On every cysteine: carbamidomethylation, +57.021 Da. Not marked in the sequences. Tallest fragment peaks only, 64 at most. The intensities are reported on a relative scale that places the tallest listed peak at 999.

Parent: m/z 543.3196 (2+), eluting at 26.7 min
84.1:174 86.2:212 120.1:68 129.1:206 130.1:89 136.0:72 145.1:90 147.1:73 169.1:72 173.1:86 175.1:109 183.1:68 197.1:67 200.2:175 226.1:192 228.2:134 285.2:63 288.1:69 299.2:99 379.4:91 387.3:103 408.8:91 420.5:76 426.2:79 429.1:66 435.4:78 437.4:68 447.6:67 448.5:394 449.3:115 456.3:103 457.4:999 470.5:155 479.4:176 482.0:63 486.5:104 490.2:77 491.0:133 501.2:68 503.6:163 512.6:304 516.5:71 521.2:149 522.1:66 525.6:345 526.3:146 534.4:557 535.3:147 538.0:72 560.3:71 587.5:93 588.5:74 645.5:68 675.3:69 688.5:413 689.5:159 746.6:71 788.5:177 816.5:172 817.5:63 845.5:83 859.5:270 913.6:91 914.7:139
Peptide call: TAPQTTVVIR
Assignment confidence: confident, 99%
Modified residues: none
Calculated monoisotopic mass: 1084.6241 Da
Bond coverage: 8 of 9
Protein match: SAG-related sequence SRS33 (SRS33, A0A125YFH2)
Protein positions: 231-240
Precursor neutral mass: 1084.625 Da
Residues whose order the peaks leave open: T1-A2
What each peak is: 86.2: imm L/I, 145.1: a2, 173.1: b2, 175.1: y1, 288.1: y2, 387.3: y3, 408.8: y7^2+, 448.5: y8-H2O^2+, 457.4: y8^2+, 486.5: y4, 534.4: precursor-H2O^2+, 587.5: y5, 688.5: y6, 689.5: y6 13C, 816.5: y7, 817.5: y7 13C, 913.6: y8

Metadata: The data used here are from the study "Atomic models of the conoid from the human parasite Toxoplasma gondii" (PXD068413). The sample under study is from Toxoplasma gondii. Peptides were generated by digestion with trypsin. Spectrometer: Orbitrap Eclipse. Fragment m/z values are accurate only to about 0.5.